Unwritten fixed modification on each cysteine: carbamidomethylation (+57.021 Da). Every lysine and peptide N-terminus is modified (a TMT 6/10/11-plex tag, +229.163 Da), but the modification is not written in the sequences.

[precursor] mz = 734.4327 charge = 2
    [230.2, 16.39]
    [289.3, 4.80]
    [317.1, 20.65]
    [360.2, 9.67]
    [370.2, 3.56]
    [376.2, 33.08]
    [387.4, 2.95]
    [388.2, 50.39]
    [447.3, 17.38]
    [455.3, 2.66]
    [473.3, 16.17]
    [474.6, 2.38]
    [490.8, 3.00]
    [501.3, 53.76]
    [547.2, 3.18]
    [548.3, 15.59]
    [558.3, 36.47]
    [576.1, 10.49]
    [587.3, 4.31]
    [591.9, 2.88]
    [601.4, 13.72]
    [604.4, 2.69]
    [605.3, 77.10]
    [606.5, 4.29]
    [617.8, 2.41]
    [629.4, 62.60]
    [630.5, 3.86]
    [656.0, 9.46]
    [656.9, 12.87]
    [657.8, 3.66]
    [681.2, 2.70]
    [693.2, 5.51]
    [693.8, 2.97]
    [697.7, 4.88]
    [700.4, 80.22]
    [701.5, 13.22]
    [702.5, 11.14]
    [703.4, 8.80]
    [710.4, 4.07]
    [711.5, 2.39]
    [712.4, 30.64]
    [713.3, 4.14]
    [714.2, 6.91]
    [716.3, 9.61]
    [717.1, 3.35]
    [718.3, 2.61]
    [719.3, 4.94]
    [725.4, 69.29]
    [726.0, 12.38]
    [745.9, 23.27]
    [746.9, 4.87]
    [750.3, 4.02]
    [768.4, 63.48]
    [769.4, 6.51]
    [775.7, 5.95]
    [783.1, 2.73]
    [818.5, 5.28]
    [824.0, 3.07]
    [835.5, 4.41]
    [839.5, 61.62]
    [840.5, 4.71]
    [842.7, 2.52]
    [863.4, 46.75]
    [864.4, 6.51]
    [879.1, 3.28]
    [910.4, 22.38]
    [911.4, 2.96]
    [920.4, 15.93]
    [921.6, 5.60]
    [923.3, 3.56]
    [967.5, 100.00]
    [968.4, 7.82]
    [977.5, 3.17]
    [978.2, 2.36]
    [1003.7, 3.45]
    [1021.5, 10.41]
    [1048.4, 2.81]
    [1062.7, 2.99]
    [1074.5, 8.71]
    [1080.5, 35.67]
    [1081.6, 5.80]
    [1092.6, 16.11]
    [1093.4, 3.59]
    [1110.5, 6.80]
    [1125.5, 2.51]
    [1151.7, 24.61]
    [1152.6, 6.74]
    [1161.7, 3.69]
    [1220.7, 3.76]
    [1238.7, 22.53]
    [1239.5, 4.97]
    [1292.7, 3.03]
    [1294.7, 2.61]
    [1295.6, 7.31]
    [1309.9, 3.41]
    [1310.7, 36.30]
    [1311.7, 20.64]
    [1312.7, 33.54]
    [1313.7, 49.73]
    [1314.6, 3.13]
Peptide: SALGAAYGTAK (0.99)
Formula: C60[13C]8H112N14[15N]2O19 | Theoretical neutral mass: 1466.8499 Da | Intensity explained: 68% | Bonds covered: 10 of 10 | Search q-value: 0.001 | Organism: Homo sapiens | Measured neutral mass: 1466.851 Da | Residues the ladder does not order: none
Explained peaks:
y8 967.5
b6 700.4
y4 605.3
precursor-H2O²⁺ 725.4
y5 768.4
b5 629.4
y6 839.5
b3 501.3
b2 388.2
b7 863.4
b4 558.3
y9 1080.5
y1 376.2
y10 1151.7
y7 910.4
b1 317.1
y2 447.3
a3 473.3
b10 1092.6
b8 920.4
y3 548.3
b6 iso1 701.5
b9 1021.5
a2 360.2
b10-H2O 1074.5
y8 iso1 968.4
y10 iso1 1152.6
y5 iso1 769.4
b7 iso1 864.4
y9 iso1 1081.6
y6 iso1 840.5
a7 835.5
y4-H2O 587.3
y4 iso1 606.5
y5-H2O 750.3
b5 iso1 630.5
b10 iso1 1093.4
b2-H2O 370.2
y9-H2O 1062.7
y7 iso1 911.4

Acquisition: The sample analysed here came from Homo sapiens. The protein sample was treated with trypsin for digestion. MS2 spectra: CID, acquired on Orbitrap Fusion. Expect fragment mass errors of up to 0.5 m/z.